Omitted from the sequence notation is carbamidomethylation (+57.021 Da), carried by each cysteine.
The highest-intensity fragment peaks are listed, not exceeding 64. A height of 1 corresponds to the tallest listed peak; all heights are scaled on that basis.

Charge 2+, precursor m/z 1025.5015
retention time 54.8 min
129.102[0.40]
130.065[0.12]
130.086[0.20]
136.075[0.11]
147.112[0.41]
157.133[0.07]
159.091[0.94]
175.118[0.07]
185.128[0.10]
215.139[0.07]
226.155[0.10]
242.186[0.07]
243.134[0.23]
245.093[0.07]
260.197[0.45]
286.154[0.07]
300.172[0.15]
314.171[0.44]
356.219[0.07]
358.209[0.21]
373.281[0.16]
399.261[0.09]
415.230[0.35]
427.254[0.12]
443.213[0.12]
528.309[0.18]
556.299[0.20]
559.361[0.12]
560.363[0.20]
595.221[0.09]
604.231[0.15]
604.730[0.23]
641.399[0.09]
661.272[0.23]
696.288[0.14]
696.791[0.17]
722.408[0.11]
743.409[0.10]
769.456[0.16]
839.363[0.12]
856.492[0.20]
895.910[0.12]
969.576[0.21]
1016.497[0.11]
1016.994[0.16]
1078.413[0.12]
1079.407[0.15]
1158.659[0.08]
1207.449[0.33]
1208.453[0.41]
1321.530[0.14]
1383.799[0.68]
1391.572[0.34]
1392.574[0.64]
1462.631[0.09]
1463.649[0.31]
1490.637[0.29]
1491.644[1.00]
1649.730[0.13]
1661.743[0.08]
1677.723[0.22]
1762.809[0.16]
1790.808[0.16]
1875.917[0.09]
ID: no peptide assigned
Observed mass: 2048.988 Da

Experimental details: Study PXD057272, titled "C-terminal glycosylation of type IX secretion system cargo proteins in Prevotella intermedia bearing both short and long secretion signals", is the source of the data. The biological material was derived from Prevotella intermedia ATCC 25611 = DSM 20706. Sample conditions: strain: ATCC 25611; medium: brain-heart infusion and tryptic soy broth with hemin, vitamin K and cysteine; time: 24 h growth. Enzyme: trypsin. MS/MS acquired on Orbitrap Fusion Lumos.